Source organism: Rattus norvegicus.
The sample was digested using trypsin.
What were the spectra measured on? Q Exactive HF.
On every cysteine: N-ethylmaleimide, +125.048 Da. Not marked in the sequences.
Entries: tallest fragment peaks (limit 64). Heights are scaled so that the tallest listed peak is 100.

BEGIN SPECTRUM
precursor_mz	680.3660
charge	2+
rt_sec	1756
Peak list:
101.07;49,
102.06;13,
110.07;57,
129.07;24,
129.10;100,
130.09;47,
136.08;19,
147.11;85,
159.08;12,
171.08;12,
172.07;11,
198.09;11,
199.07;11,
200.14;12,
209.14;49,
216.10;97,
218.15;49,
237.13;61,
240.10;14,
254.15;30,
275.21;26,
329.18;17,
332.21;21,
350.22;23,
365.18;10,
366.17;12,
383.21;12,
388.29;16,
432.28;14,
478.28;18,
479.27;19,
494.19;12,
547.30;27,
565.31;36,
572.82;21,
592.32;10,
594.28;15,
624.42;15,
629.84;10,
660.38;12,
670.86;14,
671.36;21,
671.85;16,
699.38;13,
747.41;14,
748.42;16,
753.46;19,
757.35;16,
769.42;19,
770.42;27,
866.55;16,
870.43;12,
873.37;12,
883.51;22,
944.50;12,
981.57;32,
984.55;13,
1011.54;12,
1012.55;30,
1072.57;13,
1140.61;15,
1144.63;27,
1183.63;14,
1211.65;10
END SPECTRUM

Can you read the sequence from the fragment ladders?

Converting the precursor at m/z 680.3660 (2+) to neutral mass gives 1358.717 Da.

y series, C-terminal residue first, counted from water plus a proton (19.018):
y1 147.11: +128.09 = K
y2 275.21: +128.10 = K
y3 388.29: +113.08 = L/I
y5 624.42: +236.13 = a gap (could be H + V, in either order)
y6 753.46: +129.04 = E
y7 866.55: +113.09 = L/I
y8 981.57: +115.02 = D
y9 1144.63: +163.06 = Y
Going from the last y ion to the whole peptide (MH+): 215.09 = a gap (could be N + T, or Q + S, in either order)

b ladder (N-terminus first), start = proton (1.007):
b2 216.10: +215.09 = a gap (could be N + T, or Q + S, in either order)
b4 494.19: +278.09 = a gap (could be D + Y, or F + M, or M + M(+15.99), in either order)
b? 873.37: +379.18 = an unresolved gap

Given the precursor mass, the b ion at 873.37 and the y ion at 624.42 break bonds that are 137.06 apart: H
Given the precursor mass, the b ion at 873.37 and the y ion at 388.29 break bonds that are 99.07 apart: V

These steps get as far as [215.09]YDLEHVLKK, leaving the gaps open. L = Leu or Ile.

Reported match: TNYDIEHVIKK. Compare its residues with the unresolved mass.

The gap of 215.09 is TN, calculated 215.091.
Calculated mass 1358.719 Da; observed 1358.717 Da.

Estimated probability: 99%
Explained peaks: 147.11 = y1, 275.21 = y2, 388.29 = y3, 624.42 = y5, 753.46 = y6, 866.55 = y7, 981.57 = y8, 1144.63 = y9, 572.82 = y9^2, 629.84 = y10^2, 216.10 = b2, 494.19 = b4, 873.37 = b7, 129.10 = y1-H2O, 130.09 = y1-NH3, 198.09 = b2-H2O, 199.07 = b2-NH3, 671.36 = precursor-H2O^2, 671.85 = precursor-NH3^2, 350.22 = HVI internal, 102.06 = E immonium, 110.07 = H immonium, 136.08 = Y immonium